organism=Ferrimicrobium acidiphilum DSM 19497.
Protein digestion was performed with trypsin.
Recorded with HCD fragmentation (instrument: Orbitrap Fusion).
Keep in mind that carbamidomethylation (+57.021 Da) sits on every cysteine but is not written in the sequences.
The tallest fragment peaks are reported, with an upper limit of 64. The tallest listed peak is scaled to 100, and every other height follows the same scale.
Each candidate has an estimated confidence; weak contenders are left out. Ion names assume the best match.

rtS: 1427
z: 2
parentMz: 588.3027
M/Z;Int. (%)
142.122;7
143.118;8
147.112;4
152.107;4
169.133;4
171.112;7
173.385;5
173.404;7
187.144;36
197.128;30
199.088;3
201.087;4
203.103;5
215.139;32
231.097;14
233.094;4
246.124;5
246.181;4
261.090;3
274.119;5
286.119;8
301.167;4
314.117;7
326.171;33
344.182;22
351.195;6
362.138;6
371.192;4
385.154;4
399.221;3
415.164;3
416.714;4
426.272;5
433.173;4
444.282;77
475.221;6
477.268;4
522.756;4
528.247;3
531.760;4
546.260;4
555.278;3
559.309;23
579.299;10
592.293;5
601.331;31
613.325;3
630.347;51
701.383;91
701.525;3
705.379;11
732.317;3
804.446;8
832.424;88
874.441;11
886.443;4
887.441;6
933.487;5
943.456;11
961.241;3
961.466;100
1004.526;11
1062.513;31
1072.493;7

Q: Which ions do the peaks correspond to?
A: 147.112 [y1]; 246.181 [y2]; 444.282 [y4]; 559.309 [y5]; 630.347 [y6]; 701.383 [y7]; 351.195 [y7++]; 832.424 [y8]; 416.714 [y8++]; 961.466 [y9]; 1062.513 [y10]; 531.760 [y10++]; 215.139 [b2]; 344.182 [b3]; 475.221 [b4]; 546.260 [b5]; 732.317 [b7]; 426.272 [y4-H2O]; 613.325 [y6-NH3]; 943.456 [y9-H2O]; 522.756 [y10-H2O++]; 197.128 [b2-H2O]; 326.171 [b3-H2O]; 528.247 [b5-H2O]; 187.144 [a2]; 579.299 [p-H2O++]; 203.103 [internal TE-CO]; 231.097 [internal TE]; 233.094 [internal EM-CO]; 261.090 [internal EM]; 362.138 [internal TEM]; 433.173 [internal TEMA]

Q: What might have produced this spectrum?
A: LTEMAADPTVK
Estimated probability: 0.99
Next best: none

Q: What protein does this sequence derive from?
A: Putative enoyl-CoA hydratase echA8 (echA83, A0A0D8FVV3), residues 40 to 50.

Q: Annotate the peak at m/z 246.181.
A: m/z 246.181 corresponds to y2, i.e. the last 2 residues (VK), charge 1+.

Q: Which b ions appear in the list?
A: b2, b3, b4, b5 and b7.

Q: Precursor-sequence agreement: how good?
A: With a calculated m/z of 588.3025, the error comes to +0.4 ppm.